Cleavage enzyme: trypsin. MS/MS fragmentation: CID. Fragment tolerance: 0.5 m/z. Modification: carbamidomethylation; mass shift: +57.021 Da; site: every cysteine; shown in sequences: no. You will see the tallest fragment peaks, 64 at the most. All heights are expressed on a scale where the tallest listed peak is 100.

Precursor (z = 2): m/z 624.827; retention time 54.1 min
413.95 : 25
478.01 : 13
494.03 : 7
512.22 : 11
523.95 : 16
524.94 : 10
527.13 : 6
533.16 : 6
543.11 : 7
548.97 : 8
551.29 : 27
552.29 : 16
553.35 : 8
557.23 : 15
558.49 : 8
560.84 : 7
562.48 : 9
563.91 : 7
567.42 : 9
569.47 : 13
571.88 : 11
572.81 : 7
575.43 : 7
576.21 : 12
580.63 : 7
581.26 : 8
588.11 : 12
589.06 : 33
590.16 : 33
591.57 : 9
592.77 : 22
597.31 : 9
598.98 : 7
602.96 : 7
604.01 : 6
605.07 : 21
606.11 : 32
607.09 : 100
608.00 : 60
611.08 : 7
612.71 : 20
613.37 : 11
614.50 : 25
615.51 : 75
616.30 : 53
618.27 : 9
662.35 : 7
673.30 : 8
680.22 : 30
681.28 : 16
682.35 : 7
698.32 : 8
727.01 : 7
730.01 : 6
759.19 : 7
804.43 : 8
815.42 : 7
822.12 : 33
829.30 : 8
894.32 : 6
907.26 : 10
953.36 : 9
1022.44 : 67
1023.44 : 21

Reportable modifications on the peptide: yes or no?
No, none to report.

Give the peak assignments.
615.51 = precursor-H2O++, 1022.44 = y9, 680.22 = y6, 551.29 = y5, 1023.44 = y9 isotope, 569.47 = b5, 907.26 = y8, 698.32 = b6, 662.35 = y6-H2O, 533.16 = y5-H2O

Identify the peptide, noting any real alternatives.
LIDNLEGEFAK
P(correct): 0.99
Not ruled out: n/a